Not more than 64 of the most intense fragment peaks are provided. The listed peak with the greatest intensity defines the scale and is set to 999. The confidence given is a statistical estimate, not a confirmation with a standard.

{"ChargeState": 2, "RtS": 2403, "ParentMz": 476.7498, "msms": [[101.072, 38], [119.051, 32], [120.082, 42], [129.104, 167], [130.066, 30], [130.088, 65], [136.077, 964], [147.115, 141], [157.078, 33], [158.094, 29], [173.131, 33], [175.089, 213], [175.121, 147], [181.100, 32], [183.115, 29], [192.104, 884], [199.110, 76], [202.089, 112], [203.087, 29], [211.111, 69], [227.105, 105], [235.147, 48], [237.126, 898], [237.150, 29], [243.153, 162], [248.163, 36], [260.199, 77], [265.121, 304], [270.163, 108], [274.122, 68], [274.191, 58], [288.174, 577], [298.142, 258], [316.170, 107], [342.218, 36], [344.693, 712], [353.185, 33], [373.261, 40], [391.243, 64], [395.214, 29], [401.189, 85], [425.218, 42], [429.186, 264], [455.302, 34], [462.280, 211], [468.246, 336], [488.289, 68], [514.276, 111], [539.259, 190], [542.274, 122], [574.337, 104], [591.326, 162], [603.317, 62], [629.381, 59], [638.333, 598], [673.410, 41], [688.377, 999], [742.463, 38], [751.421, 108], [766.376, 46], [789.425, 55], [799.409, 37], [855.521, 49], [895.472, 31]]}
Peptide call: YTPEAMLK
How sure: 99%
Mods: none; Calculated mass: 951.4736 Da; Precursor mass error: +12.1 ppm; Intensity explained: 53%; Bonds covered: 7 of 7; Neutral mass: 951.485 Da; Order taken from the database: none
Explained peaks: 688.377 y6 | 136.077 immonium Y | 237.126 a2 | 344.693 y6++ | 265.121 b2 | 429.186 int. PEAM | 298.142 int. PEA | 462.280 y4 | 129.104 y1-H2O | 591.326 y5 | 147.115 y1 | 542.274 int. PEAML | 227.105 int. PE | 260.199 y2 | 199.110 int. TP | 130.088 y1-NH3 | 391.243 y3 | 789.425 y7 | 181.100 int. TP-H2O | 395.214 y7++ | 203.087 int. AM

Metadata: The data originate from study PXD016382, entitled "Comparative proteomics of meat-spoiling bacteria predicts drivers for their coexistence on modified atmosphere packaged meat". Recorded for this sample: material: bacterial cells; medium: meat simulation medium; time: exponential growth phase. The protein sample was treated with trypsin for digestion. Mass spectrometer Q Exactive HF-X, fragmentation HCD.